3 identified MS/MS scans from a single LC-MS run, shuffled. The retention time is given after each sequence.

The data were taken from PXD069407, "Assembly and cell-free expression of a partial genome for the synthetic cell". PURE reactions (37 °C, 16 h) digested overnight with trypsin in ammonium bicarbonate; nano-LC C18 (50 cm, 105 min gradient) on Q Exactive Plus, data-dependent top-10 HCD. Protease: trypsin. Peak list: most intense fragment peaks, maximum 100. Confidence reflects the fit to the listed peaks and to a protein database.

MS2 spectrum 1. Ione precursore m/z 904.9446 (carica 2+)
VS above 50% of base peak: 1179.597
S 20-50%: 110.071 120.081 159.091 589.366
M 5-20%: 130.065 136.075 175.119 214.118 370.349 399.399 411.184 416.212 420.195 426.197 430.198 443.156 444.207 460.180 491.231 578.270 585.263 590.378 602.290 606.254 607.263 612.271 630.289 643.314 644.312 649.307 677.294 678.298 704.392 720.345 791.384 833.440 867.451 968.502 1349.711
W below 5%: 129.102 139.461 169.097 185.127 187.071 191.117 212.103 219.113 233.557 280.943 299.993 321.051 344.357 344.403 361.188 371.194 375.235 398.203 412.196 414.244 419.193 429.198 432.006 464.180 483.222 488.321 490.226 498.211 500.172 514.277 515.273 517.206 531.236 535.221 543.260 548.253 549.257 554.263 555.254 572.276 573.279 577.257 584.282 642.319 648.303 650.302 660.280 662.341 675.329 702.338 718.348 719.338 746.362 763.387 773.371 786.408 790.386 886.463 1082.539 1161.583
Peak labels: 136.075: Imm-Y | 159.091: Imm-W | 175.119: y1 | 375.235: y3 | 460.180: b4 | 488.321: y4 | 517.206: b5 | 589.366: y5 | 602.290: a6 | 612.271: b6-H2O | 630.289: b6 | 704.392: y6 | 867.451: y7 | 968.502: y8 | 1082.539: y9 | 1161.583: y10-H2O | 1179.597: y10 | 1349.711: y12
Interpretation: WSADGLPNTYN(deam)TIISR - 0.99
Eluted at 96.4 min

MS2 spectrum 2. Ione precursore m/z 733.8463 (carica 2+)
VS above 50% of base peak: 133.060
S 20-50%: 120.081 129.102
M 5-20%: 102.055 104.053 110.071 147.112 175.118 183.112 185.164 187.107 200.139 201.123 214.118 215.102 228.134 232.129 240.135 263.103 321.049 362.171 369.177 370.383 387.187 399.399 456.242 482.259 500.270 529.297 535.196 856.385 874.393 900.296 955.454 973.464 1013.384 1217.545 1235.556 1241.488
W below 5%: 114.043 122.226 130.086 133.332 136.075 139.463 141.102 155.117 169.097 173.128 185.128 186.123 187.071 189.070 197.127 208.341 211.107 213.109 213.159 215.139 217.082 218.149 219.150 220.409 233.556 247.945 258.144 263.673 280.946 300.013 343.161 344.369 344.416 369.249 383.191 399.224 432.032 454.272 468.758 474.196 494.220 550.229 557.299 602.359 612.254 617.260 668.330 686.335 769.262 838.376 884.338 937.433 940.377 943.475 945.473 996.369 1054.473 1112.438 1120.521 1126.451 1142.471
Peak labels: 102.055: a1 | 104.053: Imm-M | 120.081: Imm-F | 133.060: y1 | 187.071: internal GE | 189.070: internal GM | 214.118: y2-H2O | 215.102: y2-NH3 | 232.129: y2 | 240.135: b2-H2O | 258.144: b2 | 263.103: internal FD | 362.171: internal VFD | 369.177: b3-H2O | 387.187: b3 | 482.259: b4-H2O | 494.220: y4 | 500.270: b4 | 529.297: a5 | 557.299: b5 | 668.330: b6-H2O | 686.335: b6 | 856.385: b8-H2O | 874.393: b8 | 945.473: a9 | 955.454: b9-H2O | 973.464: b9 | 1120.521: b10 | 1217.545: b11-H2O | 1235.556: b11
Interpretation: EKEIGEGMVFDVN - 0.99
Eluted at 93.4 min

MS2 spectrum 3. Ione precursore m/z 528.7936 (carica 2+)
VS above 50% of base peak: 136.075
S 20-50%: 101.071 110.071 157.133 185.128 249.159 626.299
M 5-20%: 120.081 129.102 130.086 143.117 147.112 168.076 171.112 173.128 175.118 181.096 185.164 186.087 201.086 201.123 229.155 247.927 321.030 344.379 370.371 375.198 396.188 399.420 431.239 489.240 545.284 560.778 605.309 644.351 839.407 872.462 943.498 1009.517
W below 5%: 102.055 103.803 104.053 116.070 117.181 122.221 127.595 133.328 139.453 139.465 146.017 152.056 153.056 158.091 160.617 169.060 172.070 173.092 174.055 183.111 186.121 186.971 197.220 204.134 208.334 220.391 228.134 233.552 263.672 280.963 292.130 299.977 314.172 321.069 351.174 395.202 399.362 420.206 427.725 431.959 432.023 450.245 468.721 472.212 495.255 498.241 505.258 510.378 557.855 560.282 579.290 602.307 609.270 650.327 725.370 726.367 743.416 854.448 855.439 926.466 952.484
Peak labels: 102.055: Imm-E | 110.071: Imm-H | 120.081: Imm-F | 129.102: y1-H2O | 130.086: y1-NH3 | 147.112: y1 | 157.133: a2 | 185.128: b2 | 314.172: b3 | 351.174: internal VNH | 427.725: y7-H2O^2 | 431.239: y3 | 450.245: internal VVNH | 545.284: y4 | 644.351: y5 | 743.416: y6 | 854.448: y7-H2O | 855.439: y7-NH3 | 872.462: y7 | 926.466: y8-NH3 | 943.498: y8
Interpretation: IAEVVNHFK - 0.99
Eluted at 53.1 min